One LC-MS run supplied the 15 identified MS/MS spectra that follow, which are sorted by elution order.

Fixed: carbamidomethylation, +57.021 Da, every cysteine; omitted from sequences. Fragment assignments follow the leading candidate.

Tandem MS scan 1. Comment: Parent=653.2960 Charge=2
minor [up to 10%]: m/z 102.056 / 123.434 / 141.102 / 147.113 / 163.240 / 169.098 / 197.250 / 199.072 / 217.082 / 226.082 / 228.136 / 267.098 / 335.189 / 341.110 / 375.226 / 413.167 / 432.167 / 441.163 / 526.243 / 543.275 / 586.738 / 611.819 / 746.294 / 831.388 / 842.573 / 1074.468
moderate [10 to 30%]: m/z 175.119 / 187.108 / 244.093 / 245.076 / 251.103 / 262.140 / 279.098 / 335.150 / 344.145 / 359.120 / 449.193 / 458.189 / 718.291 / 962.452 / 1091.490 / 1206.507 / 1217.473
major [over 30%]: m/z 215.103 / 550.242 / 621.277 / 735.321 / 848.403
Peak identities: 102.056: imm E, 175.119: y1, 187.108: a2, 215.103: b2, 217.082: int DE-CO, 226.082: int EN-H2O, 228.136: int NL, 244.093: int EN, 245.076: int DE, 335.150: y2, 341.110: int DEN-H2O, 344.145: b3, 359.120: int DEN, 432.167: y3-NH3, 441.163: b4-NH3, 449.193: y3, 458.189: b4, 550.242: y4, 621.277: y5, 718.291: y6-NH3, 735.321: y6, 831.388: y7-NH3, 848.403: y7, 962.452: y8, 1074.468: y9-NH3, 1091.490: y9, 1206.507: y10
Likeliest peptide: VDENLNATNCR 99%

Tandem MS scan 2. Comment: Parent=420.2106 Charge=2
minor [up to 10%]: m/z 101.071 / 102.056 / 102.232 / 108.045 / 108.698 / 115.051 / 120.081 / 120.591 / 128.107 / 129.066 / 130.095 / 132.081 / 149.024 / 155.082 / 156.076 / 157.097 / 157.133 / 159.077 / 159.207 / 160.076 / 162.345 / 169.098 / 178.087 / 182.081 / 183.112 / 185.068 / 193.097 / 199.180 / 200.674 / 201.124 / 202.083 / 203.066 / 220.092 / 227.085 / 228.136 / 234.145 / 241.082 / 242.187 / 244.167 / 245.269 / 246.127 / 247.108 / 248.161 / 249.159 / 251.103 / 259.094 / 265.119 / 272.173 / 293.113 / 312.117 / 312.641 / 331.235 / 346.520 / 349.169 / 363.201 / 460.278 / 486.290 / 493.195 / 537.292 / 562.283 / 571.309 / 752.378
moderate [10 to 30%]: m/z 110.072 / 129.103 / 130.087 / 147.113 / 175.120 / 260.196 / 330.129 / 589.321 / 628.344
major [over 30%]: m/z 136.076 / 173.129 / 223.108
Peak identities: 102.056: imm E, 129.103: y1-H2O, 130.087: y1-NH3, 136.076: imm Y, 147.113: y1, 223.108: a2, 241.082: int EE-H2O, 242.187: y2-H2O, 251.103: b2, 259.094: int EE, 260.196: y2, 265.119: int YE-CO, 293.113: int YE, 312.117: int EEA-H2O, 330.129: int EEA, 331.235: y3, 460.278: y4, 493.195: int YEEA, 571.309: y5-H2O, 589.321: y5, 752.378: y6
Likeliest peptide: SYEEAIK 99%

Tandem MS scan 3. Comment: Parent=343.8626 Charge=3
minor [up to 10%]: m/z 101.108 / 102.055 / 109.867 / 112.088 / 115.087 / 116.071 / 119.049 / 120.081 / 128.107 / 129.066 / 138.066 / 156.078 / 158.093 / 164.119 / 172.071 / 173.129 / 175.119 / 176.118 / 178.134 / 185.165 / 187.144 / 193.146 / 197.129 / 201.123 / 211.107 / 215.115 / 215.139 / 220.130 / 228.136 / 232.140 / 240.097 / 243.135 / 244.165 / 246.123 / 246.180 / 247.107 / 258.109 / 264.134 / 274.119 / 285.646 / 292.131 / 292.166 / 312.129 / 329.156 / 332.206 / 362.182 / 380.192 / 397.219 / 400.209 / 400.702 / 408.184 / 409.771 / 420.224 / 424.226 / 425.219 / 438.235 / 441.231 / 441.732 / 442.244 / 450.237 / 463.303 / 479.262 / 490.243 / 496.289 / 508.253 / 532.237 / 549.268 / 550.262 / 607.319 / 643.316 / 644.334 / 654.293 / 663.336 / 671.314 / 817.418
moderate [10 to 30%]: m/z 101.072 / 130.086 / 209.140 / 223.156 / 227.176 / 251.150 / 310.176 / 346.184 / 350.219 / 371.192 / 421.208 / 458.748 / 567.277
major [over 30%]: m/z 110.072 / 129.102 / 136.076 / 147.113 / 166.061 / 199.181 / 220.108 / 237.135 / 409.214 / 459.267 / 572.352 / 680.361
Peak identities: 101.072: imm Q, 101.108: imm K, 102.055: imm E, 110.072: imm H, 129.102: y1-H2O, 130.086: y1-NH3, 136.076: imm Y, 147.113: y1, 185.165: a2, 209.140: int VH-CO, 211.107: y3-NH3++, 215.139: int LE-CO, 223.156: int HL-CO, 237.135: int VH, 240.097: int EQ-H2O, 243.135: int LE, 251.150: int HL, 258.109: int EQ, 264.134: int QY-CO, 292.131: int QY, 292.166: y2-H2O, 310.176: y2, 332.206: b3-H2O, 350.219: b3, 362.182: int HLE-H2O, 371.192: int LEQ, 380.192: int HLE, 400.209: y6-H2O++, 400.702: y6-NH3++, 409.214: y6++, 420.224: y3-H2O, 421.208: y3-NH3, 438.235: y3, 450.237: y7-NH3++, 458.748: y7++, 463.303: b4, 479.262: int VHLE, 508.253: int HLEQ, 549.268: y4-H2O, 567.277: y4, 663.336: y5-NH3, 680.361: y5, 817.418: y6
Likeliest peptide: IVHLEQYK 99%

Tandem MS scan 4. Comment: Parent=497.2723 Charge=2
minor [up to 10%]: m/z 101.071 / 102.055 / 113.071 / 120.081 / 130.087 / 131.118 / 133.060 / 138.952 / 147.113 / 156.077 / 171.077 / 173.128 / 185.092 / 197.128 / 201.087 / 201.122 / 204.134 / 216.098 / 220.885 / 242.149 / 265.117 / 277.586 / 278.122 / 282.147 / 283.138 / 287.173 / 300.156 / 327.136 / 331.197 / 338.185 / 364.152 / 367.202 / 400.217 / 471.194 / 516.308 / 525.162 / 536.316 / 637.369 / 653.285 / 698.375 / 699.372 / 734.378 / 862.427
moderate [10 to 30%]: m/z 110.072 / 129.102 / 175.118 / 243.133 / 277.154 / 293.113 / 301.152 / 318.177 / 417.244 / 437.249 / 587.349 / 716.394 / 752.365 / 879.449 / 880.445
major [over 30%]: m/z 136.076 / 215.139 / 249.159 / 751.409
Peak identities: 102.055: imm E, 136.076: imm Y, 175.118: y1, 215.139: a2, 243.133: b2, 338.185: y2, 367.202: y6-H2O++, 437.249: y3, 536.316: y4, 637.369: y5, 734.378: y6-NH3, 751.409: y6, 880.445: y7
Likeliest peptide: IENTVVYR 99%

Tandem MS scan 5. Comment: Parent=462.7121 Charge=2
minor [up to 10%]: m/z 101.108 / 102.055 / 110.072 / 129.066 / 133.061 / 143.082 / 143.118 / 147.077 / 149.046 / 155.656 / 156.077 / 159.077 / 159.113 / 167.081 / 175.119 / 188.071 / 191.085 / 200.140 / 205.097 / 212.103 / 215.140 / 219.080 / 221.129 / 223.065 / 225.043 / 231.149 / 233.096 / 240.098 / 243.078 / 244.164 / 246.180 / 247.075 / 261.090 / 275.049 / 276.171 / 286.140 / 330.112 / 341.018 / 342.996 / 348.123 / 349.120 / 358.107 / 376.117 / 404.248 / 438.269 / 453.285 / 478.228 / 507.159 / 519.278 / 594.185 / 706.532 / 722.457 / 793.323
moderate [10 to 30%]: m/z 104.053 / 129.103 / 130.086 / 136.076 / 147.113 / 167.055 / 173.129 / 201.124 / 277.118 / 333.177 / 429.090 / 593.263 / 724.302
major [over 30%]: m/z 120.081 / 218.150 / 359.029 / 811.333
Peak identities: 101.108: imm K, 102.055: imm E, 104.053: imm M, 129.103: y1-H2O, 130.086: y1-NH3, 147.113: y1, 173.129: a2, 200.140: y2-H2O, 201.124: b2, 218.150: y2, 330.112: int SME-H2O, 333.177: y3, 348.123: int SME, 358.107: int EMD-H2O, 376.117: int EMD, 507.159: int MEMD, 593.263: y5, 724.302: y6, 793.323: y7-H2O, 811.333: y7
Likeliest peptide: ISMEMDAK 99%

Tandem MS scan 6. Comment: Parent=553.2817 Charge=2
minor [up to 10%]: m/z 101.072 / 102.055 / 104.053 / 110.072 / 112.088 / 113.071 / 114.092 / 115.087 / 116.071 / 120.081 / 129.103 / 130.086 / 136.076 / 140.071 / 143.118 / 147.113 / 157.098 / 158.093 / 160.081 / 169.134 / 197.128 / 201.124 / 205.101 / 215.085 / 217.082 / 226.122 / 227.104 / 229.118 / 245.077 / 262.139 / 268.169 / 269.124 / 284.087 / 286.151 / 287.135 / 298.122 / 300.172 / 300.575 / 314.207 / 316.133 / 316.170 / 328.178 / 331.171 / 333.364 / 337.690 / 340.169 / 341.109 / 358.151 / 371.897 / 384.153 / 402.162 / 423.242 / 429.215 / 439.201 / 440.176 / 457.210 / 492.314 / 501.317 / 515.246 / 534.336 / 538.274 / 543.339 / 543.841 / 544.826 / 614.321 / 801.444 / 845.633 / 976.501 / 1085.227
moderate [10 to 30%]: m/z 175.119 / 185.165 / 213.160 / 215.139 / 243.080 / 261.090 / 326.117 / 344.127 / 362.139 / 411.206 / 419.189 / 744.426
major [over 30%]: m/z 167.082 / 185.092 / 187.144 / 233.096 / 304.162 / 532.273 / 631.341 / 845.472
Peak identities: 102.055: a1, 104.053: imm M, 112.088: imm R-NH3, 158.093: y1-NH3, 175.119: y1, 185.165: int IV-CO, 187.144: int TI-CO, 197.128: int TI-H2O, 201.124: int LD-CO, 213.160: int IV, 215.139: int TI, 217.082: int DE-CO, 229.118: int LD, 233.096: a2, 243.080: b2-H2O, 245.077: int DE, 261.090: b2, 286.151: y2-H2O, 287.135: y2-NH3, 304.162: y2, 314.207: int TIV, 344.127: b3-H2O, 362.139: b3, 402.162: y3-NH3, 419.189: y3, 423.242: y7++, 457.210: b4-H2O, 515.246: y4-NH3, 532.273: y4, 631.341: y5, 744.426: y6, 845.472: y7
Likeliest peptide: EMTIVLDER 99%

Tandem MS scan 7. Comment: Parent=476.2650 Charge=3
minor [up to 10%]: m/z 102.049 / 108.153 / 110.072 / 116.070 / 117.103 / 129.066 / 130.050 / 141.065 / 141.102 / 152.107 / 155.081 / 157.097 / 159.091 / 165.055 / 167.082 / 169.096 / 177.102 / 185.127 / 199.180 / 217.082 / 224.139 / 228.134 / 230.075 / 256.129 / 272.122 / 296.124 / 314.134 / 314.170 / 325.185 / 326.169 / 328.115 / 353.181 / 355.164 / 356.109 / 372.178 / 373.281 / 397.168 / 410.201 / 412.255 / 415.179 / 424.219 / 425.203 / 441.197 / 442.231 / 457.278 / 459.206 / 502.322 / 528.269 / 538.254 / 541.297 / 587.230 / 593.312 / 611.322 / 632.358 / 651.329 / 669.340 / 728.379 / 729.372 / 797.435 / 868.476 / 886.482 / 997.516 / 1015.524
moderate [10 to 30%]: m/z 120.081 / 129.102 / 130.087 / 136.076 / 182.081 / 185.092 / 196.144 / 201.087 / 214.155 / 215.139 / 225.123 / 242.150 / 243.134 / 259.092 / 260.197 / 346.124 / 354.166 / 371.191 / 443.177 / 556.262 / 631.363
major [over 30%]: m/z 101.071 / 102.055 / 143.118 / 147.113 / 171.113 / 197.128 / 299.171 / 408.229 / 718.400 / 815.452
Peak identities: 101.071: imm Q, 102.055: imm E, 129.102: y1-H2O, 130.087: y1-NH3, 141.102: int AP-CO, 143.118: a2, 147.113: y1, 157.097: int PS-CO, 167.082: int PS-H2O, 169.096: int AP, 171.113: b2, 185.092: int PS, 201.087: int EA, 214.155: int QL-CO, 215.139: int LE-CO, 217.082: int SE, 225.123: int LE-H2O, 228.134: int VQ, 242.150: int QL, 243.134: int LE, 256.129: int APS, 259.092: int EE, 260.197: y2, 296.124: int PSE-H2O, 299.171: b3, 314.134: int PSE, 314.170: int LEA, 328.115: int SEE-H2O, 346.124: int SEE, 353.181: int QLE-H2O, 354.166: int EEI-H2O, 371.191: int QLE, 372.178: int EEI, 373.281: y3, 408.229: y7++, 412.255: b4, 442.231: int QLEA, 443.177: int PSEE, 459.206: int SEEI, 502.322: y4, 541.297: b5, 556.262: int PSEEI, 631.363: y5, 718.400: y6, 797.435: y7-H2O, 815.452: y7, 868.476: y8-H2O, 886.482: y8, 997.516: y9-H2O, 1015.524: y9
Likeliest peptide: AVQLEAPSEEIIK 99%

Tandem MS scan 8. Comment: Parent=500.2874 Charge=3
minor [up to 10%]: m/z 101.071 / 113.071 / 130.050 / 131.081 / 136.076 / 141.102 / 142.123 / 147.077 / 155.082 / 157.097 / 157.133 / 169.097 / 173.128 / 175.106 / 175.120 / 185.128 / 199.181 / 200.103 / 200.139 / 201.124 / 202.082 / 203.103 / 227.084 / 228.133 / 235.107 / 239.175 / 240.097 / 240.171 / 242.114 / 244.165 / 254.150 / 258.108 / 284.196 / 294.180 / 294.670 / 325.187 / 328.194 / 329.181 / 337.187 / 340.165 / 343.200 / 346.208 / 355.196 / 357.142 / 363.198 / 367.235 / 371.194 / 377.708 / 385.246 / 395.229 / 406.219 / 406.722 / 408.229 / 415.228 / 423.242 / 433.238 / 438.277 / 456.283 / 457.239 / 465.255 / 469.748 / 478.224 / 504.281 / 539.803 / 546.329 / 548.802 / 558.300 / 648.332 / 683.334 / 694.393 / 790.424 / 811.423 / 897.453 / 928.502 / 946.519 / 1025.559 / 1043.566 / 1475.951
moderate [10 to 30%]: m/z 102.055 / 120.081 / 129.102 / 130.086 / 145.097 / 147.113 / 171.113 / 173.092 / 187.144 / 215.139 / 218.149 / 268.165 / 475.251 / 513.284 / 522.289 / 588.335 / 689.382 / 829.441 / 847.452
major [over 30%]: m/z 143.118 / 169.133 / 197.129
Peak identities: 101.071: imm Q, 102.055: imm E, 129.102: y1-H2O, 130.086: y1-NH3, 141.102: int AP-CO, 143.118: a2, 145.097: int TA-CO, 147.113: y1, 155.082: int TA-H2O, 157.097: int VG, 169.097: int AP, 169.133: int PV-CO, 171.113: b2, 173.092: int TA, 175.106: int TT-CO, 187.144: int IT-CO, 197.129: int PV, 200.103: int QA, 200.139: y2-H2O, 201.124: y2-NH3, 203.103: int TT, 215.139: int IT, 218.149: y2, 240.097: int EQ-H2O, 254.150: int PVG, 258.108: int EQ, 268.165: int APV, 284.196: b3, 294.670: y5++, 325.187: int APVG, 329.181: y3-NH3, 346.208: y3, 355.196: int PVGT, 367.235: b4-H2O, 371.194: int LEQ, 385.246: b4, 415.228: y8-H2O++, 456.283: b5, 457.239: y4-H2O, 465.255: y9-NH3++, 475.251: y4, 513.284: y10-H2O++, 522.289: y10++, 548.802: y11-H2O++, 588.335: y5, 689.382: y6, 790.424: y7, 829.441: y8-H2O, 847.452: y8, 928.502: y9-H2O, 946.519: y9, 1025.559: y10-H2O, 1043.566: y10
Likeliest peptide: GLITAPVGTTLEQAK 99%

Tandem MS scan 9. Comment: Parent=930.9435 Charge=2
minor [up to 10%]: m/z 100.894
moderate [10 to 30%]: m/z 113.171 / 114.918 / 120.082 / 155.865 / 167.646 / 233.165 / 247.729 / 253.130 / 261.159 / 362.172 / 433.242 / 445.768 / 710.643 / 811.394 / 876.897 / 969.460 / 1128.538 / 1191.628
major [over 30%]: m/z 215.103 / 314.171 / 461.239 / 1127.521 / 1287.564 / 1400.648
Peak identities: 120.082: imm F, 215.103: b2, 233.165: int FI-CO, 261.159: int FI, 314.171: b3, 362.172: int DVF, 433.242: a4, 461.239: b4, 811.394: y9, 969.460: y11, 1287.564: y14, 1400.648: y15
Likeliest peptide: VDVFICGTGTGGSFSGTAK 90%

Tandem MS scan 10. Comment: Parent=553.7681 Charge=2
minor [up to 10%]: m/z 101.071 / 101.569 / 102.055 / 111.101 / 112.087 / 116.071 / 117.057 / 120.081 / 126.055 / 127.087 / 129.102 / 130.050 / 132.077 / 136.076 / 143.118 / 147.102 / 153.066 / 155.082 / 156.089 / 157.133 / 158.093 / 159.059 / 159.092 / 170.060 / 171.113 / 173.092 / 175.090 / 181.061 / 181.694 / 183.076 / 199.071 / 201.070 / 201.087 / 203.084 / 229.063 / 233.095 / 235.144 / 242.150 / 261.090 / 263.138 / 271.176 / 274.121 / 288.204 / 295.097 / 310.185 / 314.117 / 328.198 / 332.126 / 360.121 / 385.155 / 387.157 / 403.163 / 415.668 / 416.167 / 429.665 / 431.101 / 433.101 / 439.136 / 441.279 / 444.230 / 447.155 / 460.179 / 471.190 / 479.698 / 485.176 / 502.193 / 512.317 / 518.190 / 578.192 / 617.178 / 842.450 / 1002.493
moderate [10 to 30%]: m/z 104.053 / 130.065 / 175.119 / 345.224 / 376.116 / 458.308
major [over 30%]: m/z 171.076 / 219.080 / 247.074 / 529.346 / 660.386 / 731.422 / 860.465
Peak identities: 102.055: imm E, 104.053: imm M, 112.087: imm R-NH3, 143.118: int IG-CO, 158.093: y1-NH3, 171.113: int IG, 173.092: int EA-CO, 175.090: int AM-CO, 175.119: y1, 183.076: int EA-H2O, 201.087: int EA, 203.084: int AM, 219.080: a2, 229.063: b2-H2O, 233.095: int ME-CO, 242.150: int AIG, 247.074: b2, 261.090: int ME, 271.176: y2-NH3, 274.121: int AMA, 288.204: y2, 314.117: int MEA-H2O, 328.198: y3-NH3, 332.126: int MEA, 345.224: y3, 376.116: b3, 403.163: int EAMA, 441.279: y4-NH3, 447.155: b4, 458.308: y4, 512.317: y5-NH3, 529.346: y5, 578.192: b5, 660.386: y6, 731.422: y7, 842.450: y8-H2O, 860.465: y8
Likeliest peptide: DMEAMAIGLR 99%

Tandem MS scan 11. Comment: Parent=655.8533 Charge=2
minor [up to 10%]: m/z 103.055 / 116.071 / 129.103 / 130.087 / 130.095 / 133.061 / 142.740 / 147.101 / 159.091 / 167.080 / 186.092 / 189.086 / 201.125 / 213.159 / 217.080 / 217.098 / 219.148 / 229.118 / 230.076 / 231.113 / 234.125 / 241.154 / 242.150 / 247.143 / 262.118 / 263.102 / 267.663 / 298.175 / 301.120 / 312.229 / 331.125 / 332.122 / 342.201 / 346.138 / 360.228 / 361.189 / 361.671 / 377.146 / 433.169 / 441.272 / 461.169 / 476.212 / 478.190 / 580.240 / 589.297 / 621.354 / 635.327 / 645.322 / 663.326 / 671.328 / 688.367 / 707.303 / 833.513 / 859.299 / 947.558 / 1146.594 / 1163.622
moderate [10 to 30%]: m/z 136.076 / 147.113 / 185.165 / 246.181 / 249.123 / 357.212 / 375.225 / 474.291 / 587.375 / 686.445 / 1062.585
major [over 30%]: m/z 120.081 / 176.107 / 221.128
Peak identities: 120.081: imm F, 129.103: y1-H2O, 130.087: y1-NH3, 147.113: y1, 185.165: int VL-CO, 189.086: int TD-CO, 201.125: int VE-CO, 213.159: int VL, 217.080: int TD, 219.148: int FV-CO, 221.128: a2, 229.118: int VE, 230.076: int DN, 231.113: b2-H2O, 234.125: int NF-CO, 246.181: y2, 247.143: int FV, 249.123: b2, 262.118: int NF, 312.229: int VLV, 331.125: int TDN, 342.201: int LVE, 346.138: b3-H2O, 357.212: y3-H2O, 360.228: int FVL, 361.189: int NFV, 375.225: y3, 377.146: int DNF, 441.272: int VLVE, 461.169: b4-NH3, 474.291: y4, 476.212: int DNFV, 478.190: b4, 587.375: y5, 686.445: y6, 707.303: b6-NH3, 833.513: y7, 947.558: y8, 1062.585: y9, 1146.594: b10-H2O, 1163.622: y10
Likeliest peptide: FTDNFVLVEVK 99%

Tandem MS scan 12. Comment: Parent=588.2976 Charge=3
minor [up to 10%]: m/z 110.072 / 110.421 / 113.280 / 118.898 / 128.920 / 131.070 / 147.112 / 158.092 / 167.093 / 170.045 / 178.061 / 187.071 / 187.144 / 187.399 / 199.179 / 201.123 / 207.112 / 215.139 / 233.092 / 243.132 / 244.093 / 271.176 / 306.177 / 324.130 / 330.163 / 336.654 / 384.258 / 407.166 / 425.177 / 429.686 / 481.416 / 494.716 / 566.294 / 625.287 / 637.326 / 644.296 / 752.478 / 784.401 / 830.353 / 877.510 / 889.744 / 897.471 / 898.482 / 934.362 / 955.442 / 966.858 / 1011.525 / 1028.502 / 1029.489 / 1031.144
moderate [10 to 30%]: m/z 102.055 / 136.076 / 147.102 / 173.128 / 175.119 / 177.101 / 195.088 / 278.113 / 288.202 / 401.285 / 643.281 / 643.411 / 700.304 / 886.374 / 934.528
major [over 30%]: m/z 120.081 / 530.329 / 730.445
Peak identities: 102.055: imm E, 110.072: imm H, 120.081: imm F, 158.092: y1-NH3, 167.093: a2, 173.128: int SL-CO, 175.119: y1, 187.071: int GE, 195.088: b2, 201.123: int SL, 215.139: int LE-CO, 243.132: int LE, 244.093: int GEG, 271.176: y2-NH3, 288.202: y2, 324.130: b3, 330.163: int SLE, 384.258: y3-NH3, 401.285: y3, 407.166: b4-H2O, 425.177: b4, 530.329: y4, 643.281: b6, 643.411: y5, 700.304: b7, 730.445: y6, 877.510: y7, 886.374: b9, 934.528: y8
Likeliest peptide: GHETFAGEGFSLELIR 99%

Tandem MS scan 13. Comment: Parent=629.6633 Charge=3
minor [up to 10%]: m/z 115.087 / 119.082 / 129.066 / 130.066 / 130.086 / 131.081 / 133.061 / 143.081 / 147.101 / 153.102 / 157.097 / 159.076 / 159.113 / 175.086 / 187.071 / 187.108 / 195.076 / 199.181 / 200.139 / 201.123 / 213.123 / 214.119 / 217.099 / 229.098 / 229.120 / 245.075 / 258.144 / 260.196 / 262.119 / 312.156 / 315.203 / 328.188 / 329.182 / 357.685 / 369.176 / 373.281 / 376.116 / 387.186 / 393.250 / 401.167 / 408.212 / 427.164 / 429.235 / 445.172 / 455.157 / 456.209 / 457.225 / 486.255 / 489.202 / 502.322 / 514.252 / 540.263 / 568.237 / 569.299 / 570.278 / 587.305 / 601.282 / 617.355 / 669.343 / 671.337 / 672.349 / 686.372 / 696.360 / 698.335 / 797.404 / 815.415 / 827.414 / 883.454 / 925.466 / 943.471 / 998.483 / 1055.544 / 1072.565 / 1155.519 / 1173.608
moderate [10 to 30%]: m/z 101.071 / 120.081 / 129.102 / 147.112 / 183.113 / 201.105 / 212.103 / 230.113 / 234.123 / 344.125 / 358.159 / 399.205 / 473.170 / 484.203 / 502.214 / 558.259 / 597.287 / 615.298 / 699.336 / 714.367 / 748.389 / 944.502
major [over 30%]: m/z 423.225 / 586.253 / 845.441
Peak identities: 101.071: imm Q, 129.102: y1-H2O, 130.086: y1-NH3, 131.081: a2, 147.112: y1, 157.097: int GV, 159.076: b2, 183.113: int VT-H2O, 201.105: int PM-CO, 201.123: int VT, 212.103: int TQ-H2O, 229.098: int PM, 229.120: int VE, 230.113: int TQ, 245.075: int ED, 258.144: b3, 260.196: y2, 328.188: int DIV, 329.182: int VTQ, 344.125: int PMD, 358.159: int EDI, 369.176: b4-H2O, 373.281: y3, 376.116: int MDE, 387.186: b4, 401.167: int GVED, 423.225: y7++, 429.235: int DIVT, 457.225: int VEDI, 473.170: int PMDE, 484.203: b5-H2O, 489.202: int MDEL, 502.214: b5, 502.322: y4, 586.253: int PMDEL, 587.305: a6, 597.287: b6-H2O, 615.298: b6, 617.355: y5, 686.372: a7, 696.360: b7-H2O, 699.336: int PMDELI, 714.367: b7, 748.389: y6, 797.404: b8-H2O, 815.415: b8, 845.441: y7, 925.466: b9-H2O, 943.471: b9, 944.502: y8, 1055.544: y9-NH3, 1072.565: y9, 1173.608: y10
Likeliest peptide: TGVEDIVTQVPMDELIK 99%

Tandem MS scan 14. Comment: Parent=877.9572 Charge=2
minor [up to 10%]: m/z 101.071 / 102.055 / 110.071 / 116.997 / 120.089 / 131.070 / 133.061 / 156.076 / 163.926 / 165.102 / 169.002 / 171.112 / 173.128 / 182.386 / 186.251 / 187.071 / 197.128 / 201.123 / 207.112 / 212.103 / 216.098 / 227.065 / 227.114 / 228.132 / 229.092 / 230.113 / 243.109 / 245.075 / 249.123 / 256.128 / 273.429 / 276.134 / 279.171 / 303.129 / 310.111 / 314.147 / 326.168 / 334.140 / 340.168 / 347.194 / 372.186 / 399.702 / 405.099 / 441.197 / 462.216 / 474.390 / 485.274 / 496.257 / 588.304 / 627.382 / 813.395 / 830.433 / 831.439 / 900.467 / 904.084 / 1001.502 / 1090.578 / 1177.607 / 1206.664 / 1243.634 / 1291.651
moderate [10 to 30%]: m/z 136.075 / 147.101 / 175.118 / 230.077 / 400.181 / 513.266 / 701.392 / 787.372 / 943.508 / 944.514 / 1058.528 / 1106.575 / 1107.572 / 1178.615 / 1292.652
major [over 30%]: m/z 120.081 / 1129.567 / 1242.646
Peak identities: 102.055: imm E, 175.118: y1, 228.132: int GGL, 230.077: b3, 243.109: int AGGG, 372.186: a5, 400.181: b5, 485.274: a6, 513.266: b6, 627.382: y5, 1001.502: y9, 1058.528: y10, 1129.567: y11, 1242.646: y12
Likeliest peptide: DGGLGIIAGGGMEPELLR 90%

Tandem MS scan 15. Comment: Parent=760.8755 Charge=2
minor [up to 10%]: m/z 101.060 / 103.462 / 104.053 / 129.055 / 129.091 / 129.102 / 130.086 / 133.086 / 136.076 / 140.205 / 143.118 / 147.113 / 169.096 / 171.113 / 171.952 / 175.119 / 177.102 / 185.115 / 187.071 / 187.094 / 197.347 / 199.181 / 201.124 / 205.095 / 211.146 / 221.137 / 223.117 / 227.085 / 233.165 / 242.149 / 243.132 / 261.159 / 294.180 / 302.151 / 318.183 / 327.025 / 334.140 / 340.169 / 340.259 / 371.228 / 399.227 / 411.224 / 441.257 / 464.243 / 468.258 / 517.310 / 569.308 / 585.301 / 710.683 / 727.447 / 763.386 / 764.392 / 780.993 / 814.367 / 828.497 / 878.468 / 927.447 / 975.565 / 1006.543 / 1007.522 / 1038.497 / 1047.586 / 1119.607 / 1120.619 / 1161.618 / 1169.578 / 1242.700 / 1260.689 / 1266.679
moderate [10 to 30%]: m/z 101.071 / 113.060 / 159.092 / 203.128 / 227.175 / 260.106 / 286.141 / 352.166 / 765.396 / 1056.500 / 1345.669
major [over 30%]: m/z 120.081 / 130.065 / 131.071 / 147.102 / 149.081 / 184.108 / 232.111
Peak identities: 120.081: imm F, 129.102: y1-H2O, 130.086: y1-NH3, 147.113: y1, 177.102: a2, 205.095: b2, 294.180: y2, 352.166: b3, 441.257: y3, 585.301: y5, 814.367: y7, 927.447: y8, 1038.497: y9-H2O, 1056.500: y9, 1169.578: y10
Likeliest peptide: FGFIELNDGSFFK 99%

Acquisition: Digestion enzyme: trypsin. Instrument and fragmentation method: Q Exactive HF, HCD.